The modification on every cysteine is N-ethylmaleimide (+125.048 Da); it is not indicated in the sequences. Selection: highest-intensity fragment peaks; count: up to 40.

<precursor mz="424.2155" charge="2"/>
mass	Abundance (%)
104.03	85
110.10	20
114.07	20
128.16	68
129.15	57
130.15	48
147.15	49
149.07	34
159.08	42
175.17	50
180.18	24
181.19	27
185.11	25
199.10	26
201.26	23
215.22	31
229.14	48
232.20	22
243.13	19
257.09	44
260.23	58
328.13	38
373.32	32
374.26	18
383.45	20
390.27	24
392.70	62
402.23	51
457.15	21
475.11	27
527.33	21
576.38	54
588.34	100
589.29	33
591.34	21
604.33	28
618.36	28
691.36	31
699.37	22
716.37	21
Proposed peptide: MQWAVGR, 0.85
Modifications: none
Chemical formula: C37H58N12O9S
Precursor error: -0.7 ppm
Bonds covered: 4 of 6
Precursor neutral mass: 846.416 Da
Residues the ladder does not order: A4-G6
Peak labels: 588.34: y(5); 260.23: b(2); 402.23: y(4); 175.17: y(1); 159.08: imm W; 589.29: y(5) 13C; 232.20: y(2) or a(2); 699.37: y(6)-NH3; 716.37: y(6); 243.13: b(2)-NH3

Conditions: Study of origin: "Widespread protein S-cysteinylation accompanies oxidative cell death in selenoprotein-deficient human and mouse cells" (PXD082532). The study's record names Homo sapiens and Mus musculus. Conditions of this sample: extract: in-gel tryptic digest. The digest was prepared with trypsin. Run on Orbitrap Fusion Lumos, fragmented with HCD. Fragment masses are of low resolution, good to about 0.5 m/z.